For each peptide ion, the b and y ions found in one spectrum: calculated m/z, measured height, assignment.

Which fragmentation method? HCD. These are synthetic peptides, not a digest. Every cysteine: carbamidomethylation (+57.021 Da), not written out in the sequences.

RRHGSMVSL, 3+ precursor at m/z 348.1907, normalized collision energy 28
m=110.071 i=21 <immonium H>
m=132.102 i=100 <y(1)+>
m=219.134 i=36 <y(2)+>
m=297.665 i=32 <b(5)++>
m=363.185 i=93 <b(6)++>
m=412.719 i=43 <b(7)++>
m=456.235 i=38 <b(8)++>
m=725.362 i=8 <b(6)+>

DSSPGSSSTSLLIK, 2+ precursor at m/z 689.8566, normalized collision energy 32
m=147.113 i=13 <y(1)+>
m=203.066 i=4 <b(2)+>
m=260.197 i=11 <y(2)+>
m=290.098 i=1 <b(3)+>
m=373.281 i=5 <y(3)+>
m=387.151 i=1 <b(4)+>
m=444.173 i=1 <b(5)+>
m=486.365 i=2 <y(4)+>
m=531.205 i=1 <b(6)+>
m=545.311 i=100 <y(11)++>
m=573.397 i=4 <y(5)+>
m=588.827 i=11 <y(12)++>
m=618.237 i=1 <b(7)+>
m=674.445 i=6 <y(6)+>
m=761.477 i=10 <y(7)+>
m=848.509 i=14 <y(8)+>
m=935.541 i=17 <y(9)+>
m=992.562 i=25 <y(10)+>
m=1089.615 i=27 <y(11)+>
m=1176.647 i=1 <y(12)+>

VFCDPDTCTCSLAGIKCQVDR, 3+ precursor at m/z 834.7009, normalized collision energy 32
m=175.119 i=34 <y(1)+>
m=247.144 i=28 <b(2)+>
m=290.146 i=7 <y(2)+>
m=389.214 i=5 <y(3)+>
m=403.203 i=3 <y(6)++>
m=407.175 i=11 <b(3)+>
m=488.256 i=2 <y(8)++>
m=517.273 i=9 <y(4)+>
m=522.202 i=7 <b(4)+>
m=523.774 i=4 <y(9)++>
m=623.832 i=3 <y(11)++>
m=677.304 i=23 <y(5)+>
m=703.848 i=4 <y(12)++>
m=754.371 i=14 <y(13)++>
m=805.398 i=34 <y(6)+>
m=884.911 i=32 <y(15)++>
m=918.483 i=8 <y(7)+>
m=942.424 i=20 <y(16)++>
m=975.504 i=44 <y(8)+>
m=990.950 i=100 <y(17)++>
m=1046.541 i=42 <y(9)+>
m=1048.464 i=17 <y(18)++>
m=1128.479 i=17 <y(19)++>
m=1159.625 i=14 <y(10)+>
m=1246.657 i=20 <y(11)+>
m=1406.688 i=16 <y(12)+>
m=1507.736 i=13 <y(13)+>
m=1667.766 i=4 <y(14)+>

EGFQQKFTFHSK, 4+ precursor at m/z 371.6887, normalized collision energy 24
m=147.113 i=11 <y(1)+>
m=186.106 i=9 <y(3)++>
m=234.145 i=18 <y(2)+>
m=259.640 i=3 <y(4)++>
m=298.833 i=2 <y(7)+++>
m=310.164 i=10 <y(5)++>
m=341.519 i=10 <y(8)+++>
m=371.204 i=100 <y(3)+>
m=383.698 i=18 <y(6)++>
m=384.205 i=25 <y(9)+++>
m=433.228 i=21 <y(10)+++>
m=447.745 i=8 <y(7)++>
m=452.235 i=9 <y(11)+++>
m=511.775 i=8 <y(8)++>
m=518.272 i=20 <y(4)+>
m=575.804 i=10 <y(9)++>
m=619.320 i=19 <y(5)+>
m=766.388 i=8 <y(6)+>

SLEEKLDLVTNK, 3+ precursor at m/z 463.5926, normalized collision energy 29
m=147.113 i=18 <y(1)+>
m=201.123 i=68 <b(2)+>
m=231.140 i=3 <y(4)++>
m=261.156 i=32 <y(2)+>
m=287.682 i=1 <y(5)++>
m=330.166 i=4 <b(3)+>
m=350.697 i=1 <b(6)++>
m=362.203 i=71 <y(3)+>
m=401.737 i=1 <y(7)++>
m=408.211 i=2 <b(7)++>
m=459.209 i=3 <b(4)+>
m=461.272 i=40 <y(4)+>
m=464.753 i=1 <b(8)++>
m=465.785 i=40 <y(8)++>
m=530.306 i=30 <y(9)++>
m=574.356 i=31 <y(5)+>
m=587.304 i=2 <b(5)+>
m=594.827 i=100 <y(10)++>
m=651.369 i=19 <y(11)++>
m=689.383 i=50 <y(6)+>
m=700.388 i=5 <b(6)+>
m=802.467 i=48 <y(7)+>
m=815.415 i=14 <b(7)+>
m=928.499 i=8 <b(8)+>
m=930.562 i=14 <y(8)+>
m=1059.604 i=2 <y(9)+>

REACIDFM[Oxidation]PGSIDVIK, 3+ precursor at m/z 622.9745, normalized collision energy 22
m=147.113 i=2 <y(1)+>
m=259.113 i=1 <b(4)++>
m=260.197 i=1 <y(2)+>
m=286.151 i=1 <b(2)+>
m=315.655 i=2 <b(5)++>
m=357.188 i=1 <b(3)+>
m=359.265 i=1 <y(3)+>
m=373.169 i=8 <b(6)++>
m=414.745 i=54 <y(8)++>
m=446.703 i=28 <b(7)++>
m=474.292 i=1 <y(4)+>
m=488.263 i=11 <y(9)++>
m=517.219 i=7 <b(4)+>
m=520.220 i=42 <b(8)++>
m=561.797 i=7 <y(10)++>
m=568.747 i=1 <b(9)++>
m=587.376 i=1 <y(5)+>
m=597.258 i=1 <b(10)++>
m=619.310 i=1 <y(11)++>
m=630.303 i=8 <b(5)+>
m=640.774 i=1 <b(11)++>
m=674.408 i=3 <y(6)+>
m=675.852 i=1 <y(12)++>
m=731.430 i=5 <y(7)+>
m=745.330 i=28 <b(6)+>
m=754.829 i=1 <b(13)++>
m=804.363 i=1 <b(14)++>
m=828.483 i=100 <y(8)+>
m=860.905 i=1 <b(15)++>
m=892.398 i=26 <b(7)+>
m=975.518 i=4 <y(9)+>
m=1039.434 i=13 <b(8)+>
m=1122.586 i=1 <y(10)+>
m=1237.613 i=1 <y(11)+>

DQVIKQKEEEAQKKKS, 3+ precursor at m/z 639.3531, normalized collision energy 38
m=106.050 i=9 <y(1)+>
m=234.145 i=24 <y(2)+>
m=244.093 i=100 <b(2)+>
m=343.161 i=25 <b(3)+>
m=345.219 i=3 <y(6)++>
m=362.240 i=12 <y(3)+>
m=409.740 i=2 <y(7)++>
m=456.245 i=3 <b(4)+>
m=485.272 i=2 <b(8)++>
m=490.335 i=6 <y(4)+>
m=666.859 i=2 <y(11)++>
m=689.430 i=6 <y(6)+>
m=712.399 i=4 <b(6)+>
m=730.907 i=12 <y(12)++>
m=787.449 i=12 <y(13)++>
m=818.473 i=3 <y(7)+>
m=836.983 i=5 <y(14)++>
m=947.516 i=5 <y(8)+>
m=1076.558 i=4 <y(9)+>
m=1204.653 i=2 <y(10)+>